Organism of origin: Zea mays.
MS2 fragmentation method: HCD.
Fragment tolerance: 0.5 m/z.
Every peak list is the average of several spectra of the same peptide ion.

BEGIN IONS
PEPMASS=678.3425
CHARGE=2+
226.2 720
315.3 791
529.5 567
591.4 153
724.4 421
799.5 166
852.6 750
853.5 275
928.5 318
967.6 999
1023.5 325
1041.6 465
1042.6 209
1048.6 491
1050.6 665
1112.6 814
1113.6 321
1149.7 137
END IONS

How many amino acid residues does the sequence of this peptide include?
12 residues.

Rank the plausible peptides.
1) AAVM(+15.99)DWHTLAPK 99%

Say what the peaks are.
m/z 226.2: y2-H2O
m/z 315.3: y3
m/z 529.5: y5
m/z 799.5: a7
m/z 852.6: y7
m/z 853.5: y7 iso1
m/z 928.5: b8
m/z 967.6: y8
m/z 1023.5: b9-H2O
m/z 1041.6: b9
m/z 1042.6: b9 iso1
m/z 1112.6: b10
m/z 1113.6: b10 iso1

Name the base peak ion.
The signal at m/z 967.6 corresponds to y8, namely the last 8 residues (DWHTLAPK), charge 1+.

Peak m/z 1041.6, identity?
mz=1041.6; ion=b9; description=the first 9 residues (AAVMDWHTL), charge 1+